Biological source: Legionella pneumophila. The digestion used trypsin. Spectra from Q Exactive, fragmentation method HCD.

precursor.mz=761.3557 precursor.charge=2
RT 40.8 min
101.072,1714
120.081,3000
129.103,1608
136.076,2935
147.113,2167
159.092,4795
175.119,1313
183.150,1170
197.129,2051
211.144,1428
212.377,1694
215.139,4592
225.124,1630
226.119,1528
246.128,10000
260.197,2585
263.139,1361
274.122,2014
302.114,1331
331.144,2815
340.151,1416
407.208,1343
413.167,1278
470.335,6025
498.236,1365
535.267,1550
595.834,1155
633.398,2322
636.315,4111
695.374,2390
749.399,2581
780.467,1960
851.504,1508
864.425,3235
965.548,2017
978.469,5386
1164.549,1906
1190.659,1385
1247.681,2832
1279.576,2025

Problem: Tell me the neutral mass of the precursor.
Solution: Neutral mass = 2 × (m/z − 1.00728) = 1520.697 Da.

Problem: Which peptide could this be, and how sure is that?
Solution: ELDWNDLTQTMR (prob. 0.99)

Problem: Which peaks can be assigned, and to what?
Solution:
101.07	Q immonium
159.09	W immonium
175.12	y1
215.14	a2
225.12	b2-H2O
340.15	b3-H2O
407.21	y3
535.27	y4
636.32	y5
749.40	y6
864.43	y7
978.47	y8
1164.55	y9
1279.58	y10

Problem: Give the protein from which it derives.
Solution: Nucleoside-diphosphate sugar epimerase/dehydratase (JBJ86_05080, A0AAN5PG05), residues 581 to 592; it is shared, with other genes numbering 2.

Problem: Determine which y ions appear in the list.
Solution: y1, y3, y4, y5, y6, y7, y8, y9 and y10.

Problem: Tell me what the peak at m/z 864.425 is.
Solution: The annotation at m/z 864.425 is y7, which stands for the last 7 residues (DLTQTMR), charge 1+.